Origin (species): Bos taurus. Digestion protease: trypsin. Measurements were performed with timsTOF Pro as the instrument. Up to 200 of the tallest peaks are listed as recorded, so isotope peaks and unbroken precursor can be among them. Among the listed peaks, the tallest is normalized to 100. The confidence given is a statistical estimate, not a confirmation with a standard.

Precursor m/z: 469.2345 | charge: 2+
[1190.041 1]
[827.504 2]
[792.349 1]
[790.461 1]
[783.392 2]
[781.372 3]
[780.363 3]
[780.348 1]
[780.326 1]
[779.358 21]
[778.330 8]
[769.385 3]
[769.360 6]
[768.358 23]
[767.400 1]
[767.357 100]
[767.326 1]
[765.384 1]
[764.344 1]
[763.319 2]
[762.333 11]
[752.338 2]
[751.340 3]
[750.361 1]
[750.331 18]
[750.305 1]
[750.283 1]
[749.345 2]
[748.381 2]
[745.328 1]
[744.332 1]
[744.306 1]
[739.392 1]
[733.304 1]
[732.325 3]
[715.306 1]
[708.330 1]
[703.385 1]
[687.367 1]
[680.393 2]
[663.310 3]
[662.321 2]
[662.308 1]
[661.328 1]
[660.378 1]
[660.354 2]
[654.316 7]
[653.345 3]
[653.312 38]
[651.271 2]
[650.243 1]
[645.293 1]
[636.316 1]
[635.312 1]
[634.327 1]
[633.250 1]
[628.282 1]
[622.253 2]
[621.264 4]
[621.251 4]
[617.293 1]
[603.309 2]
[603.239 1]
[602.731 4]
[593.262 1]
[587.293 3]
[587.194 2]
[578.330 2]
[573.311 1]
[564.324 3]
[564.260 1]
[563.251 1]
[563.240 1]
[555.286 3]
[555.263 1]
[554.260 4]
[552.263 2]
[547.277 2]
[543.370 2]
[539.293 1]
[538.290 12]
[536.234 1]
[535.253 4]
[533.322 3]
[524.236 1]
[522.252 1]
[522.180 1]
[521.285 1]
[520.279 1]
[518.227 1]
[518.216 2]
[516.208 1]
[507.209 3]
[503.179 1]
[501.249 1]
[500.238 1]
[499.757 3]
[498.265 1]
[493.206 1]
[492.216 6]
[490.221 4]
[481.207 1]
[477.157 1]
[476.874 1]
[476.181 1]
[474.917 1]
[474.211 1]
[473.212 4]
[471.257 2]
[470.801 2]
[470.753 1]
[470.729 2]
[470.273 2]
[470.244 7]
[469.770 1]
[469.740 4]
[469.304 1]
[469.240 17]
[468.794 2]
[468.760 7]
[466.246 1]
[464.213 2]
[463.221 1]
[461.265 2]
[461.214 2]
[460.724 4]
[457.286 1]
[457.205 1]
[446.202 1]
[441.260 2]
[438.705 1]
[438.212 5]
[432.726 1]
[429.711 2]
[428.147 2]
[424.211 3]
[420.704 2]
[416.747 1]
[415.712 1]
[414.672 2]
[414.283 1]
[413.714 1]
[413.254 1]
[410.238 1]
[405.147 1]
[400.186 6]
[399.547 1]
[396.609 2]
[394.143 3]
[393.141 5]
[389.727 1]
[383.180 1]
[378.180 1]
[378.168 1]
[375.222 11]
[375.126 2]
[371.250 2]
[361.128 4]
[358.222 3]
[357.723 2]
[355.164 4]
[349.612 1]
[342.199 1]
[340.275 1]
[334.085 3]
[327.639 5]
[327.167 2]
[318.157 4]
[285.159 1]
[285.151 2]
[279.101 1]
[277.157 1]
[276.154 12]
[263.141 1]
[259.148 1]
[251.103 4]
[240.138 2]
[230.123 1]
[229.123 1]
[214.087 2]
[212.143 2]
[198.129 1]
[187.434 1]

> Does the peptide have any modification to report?
Yes, the peptide carries carbamidomethylation on the N-terminus.

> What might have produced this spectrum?
[Carbamidomethyl]-INDYVEK (prob. 85%)

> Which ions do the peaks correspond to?
- 767.357: y6
- 653.312: y5
- 768.358: y6+i
- 750.331: y6-NH3
- 538.290: y4
- 276.154: y2
- 375.222: y3
- 654.316: y5+i
- 400.186: b3
- 769.360: y6+2i
- 393.141: internal NDY
- 318.157: y5-H2O^2
- 460.724: parent-NH3^2
- 535.253: a4
- 751.340: y6-NH3+i
- 394.143: internal NDY+i
- 507.209: internal DYVE
- 749.345: y6-H2O
- 285.151: b2
- 327.167: y5^2
- 662.321: b5
- 752.338: y6-NH3+2i
- 378.168: internal DYV
- 563.240: b4
- 635.312: y5-H2O
- 277.157: y2+i
- 636.316: y5-H2O+i
- 263.141: internal YV
- 520.279: y4-H2O
- 539.293: y4+i
- 645.293: b5-NH3

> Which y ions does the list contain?
y2, y3, y4, y5 and y6.

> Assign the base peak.
At m/z 767.357: y6, corresponding to the last 6 residues (NDYVEK), charge 1+.

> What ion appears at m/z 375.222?
m/z 375.222, ion y3, the last 3 residues (VEK), charge 1+.

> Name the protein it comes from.
Alpha-1-antiproteinase (SERPINA1, P34955), residues 179 to 185.